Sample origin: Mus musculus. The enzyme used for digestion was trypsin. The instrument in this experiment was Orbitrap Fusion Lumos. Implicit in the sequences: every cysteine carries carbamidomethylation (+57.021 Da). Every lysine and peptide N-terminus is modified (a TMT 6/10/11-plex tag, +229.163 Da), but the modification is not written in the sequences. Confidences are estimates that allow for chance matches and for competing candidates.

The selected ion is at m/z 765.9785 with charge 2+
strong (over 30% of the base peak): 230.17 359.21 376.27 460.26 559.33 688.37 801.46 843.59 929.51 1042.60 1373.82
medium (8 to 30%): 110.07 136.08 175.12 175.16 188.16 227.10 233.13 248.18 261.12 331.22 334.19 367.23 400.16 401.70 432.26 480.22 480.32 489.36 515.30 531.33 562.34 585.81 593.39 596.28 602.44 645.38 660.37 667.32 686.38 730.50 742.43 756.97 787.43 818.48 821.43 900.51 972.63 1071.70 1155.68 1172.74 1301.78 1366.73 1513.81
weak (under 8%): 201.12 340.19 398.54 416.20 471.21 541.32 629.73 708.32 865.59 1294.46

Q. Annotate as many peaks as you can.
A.
230.17	cleaved tag
376.27	y1
688.37	b4
929.51	b6
801.46	b5
359.21	b1
1042.60	b7
843.59	y5
460.26	b2
559.33	b3
489.36	y2
602.44	y3
1172.74	y8
331.22	a1
756.97	parent-H2O++
730.50	y4
972.63	y6
531.33	a3
1155.68	b8
432.26	a2
1071.70	y7
660.37	a4
201.12	int TV
541.32	b3-H2O

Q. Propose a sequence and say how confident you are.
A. {"ETVELQLLK": "99%"}

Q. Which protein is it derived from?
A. Pseudouridylate synthase TRUB2, mitochondrial (Trub2, Q91WG3), residues 28 to 36.

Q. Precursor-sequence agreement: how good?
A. Referenced to the computed m/z of 765.9790, the error is -0.6 ppm.